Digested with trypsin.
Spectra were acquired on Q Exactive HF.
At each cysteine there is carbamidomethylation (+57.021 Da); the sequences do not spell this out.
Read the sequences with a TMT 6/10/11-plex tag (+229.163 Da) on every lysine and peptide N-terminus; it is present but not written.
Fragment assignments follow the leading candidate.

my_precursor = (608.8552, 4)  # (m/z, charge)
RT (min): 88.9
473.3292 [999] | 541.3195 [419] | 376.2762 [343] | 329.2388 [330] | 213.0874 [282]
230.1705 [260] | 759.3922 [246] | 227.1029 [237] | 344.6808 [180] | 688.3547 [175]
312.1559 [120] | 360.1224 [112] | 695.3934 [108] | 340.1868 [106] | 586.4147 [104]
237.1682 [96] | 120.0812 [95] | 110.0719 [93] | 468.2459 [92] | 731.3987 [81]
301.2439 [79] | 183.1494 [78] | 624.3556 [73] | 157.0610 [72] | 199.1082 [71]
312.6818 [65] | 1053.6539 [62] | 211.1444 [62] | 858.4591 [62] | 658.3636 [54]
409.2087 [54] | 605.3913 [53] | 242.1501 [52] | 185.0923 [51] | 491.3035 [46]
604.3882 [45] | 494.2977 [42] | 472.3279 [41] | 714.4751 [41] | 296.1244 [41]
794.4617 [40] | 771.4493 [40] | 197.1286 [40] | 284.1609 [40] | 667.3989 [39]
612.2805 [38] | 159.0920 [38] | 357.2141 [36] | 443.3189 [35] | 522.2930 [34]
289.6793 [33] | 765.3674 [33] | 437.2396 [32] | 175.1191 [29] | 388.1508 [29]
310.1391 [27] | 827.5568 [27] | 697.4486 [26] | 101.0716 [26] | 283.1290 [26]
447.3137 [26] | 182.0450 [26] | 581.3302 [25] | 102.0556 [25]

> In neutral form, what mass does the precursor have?
It comes to 2431.392 Da, via (m/z − 1.00728) × 4.

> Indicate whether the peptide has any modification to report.
Yep: oxidation on M4.

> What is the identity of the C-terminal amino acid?
It is lysine (K).

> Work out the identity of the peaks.
- 376.28: y1
- 473.33: y2
- 237.17: y2²⁺
- 586.41: y3
- 714.48: y4
- 827.56: y5
- 1053.65: y7
- 329.24: b1
- 541.32: b3
- 688.35: b4
- 759.39: b5
- 858.46: b6
- 697.45: y4-NH3
- 624.36: b4-CH4SO
- 695.39: b5-CH4SO
- 794.46: b6-CH4SO
- 301.24: a1
- 731.40: a5
- 183.15: PL-CO internal
- 185.09: PD-CO internal
- 197.13: VP internal
- 199.11: PE-CO internal
- 211.14: PL internal
- 213.09: PD internal
- 227.10: PE internal
- 242.15: LQ internal
- 312.16: VPD internal
- 340.19: LPE internal
- 360.12: PDM(+15.99) internal
- 409.21: PDVP internal
- 437.24: PLPE internal
- 468.25: PELQ internal
- 522.29: PDVPL internal
- 581.33: PELQL internal
- 101.07: Q immonium
- 102.06: E immonium
- 230.17: cleaved tag

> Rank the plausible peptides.
VPDM(+15.99)AVPDVPLPELQLPK
Reliability: 0.99

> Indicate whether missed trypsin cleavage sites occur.
No.

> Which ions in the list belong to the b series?
b1, b3, b4, b5 and b6.

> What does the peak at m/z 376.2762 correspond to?
The peak at m/z 376.2762 is y1: the last residue (K), charge 1+.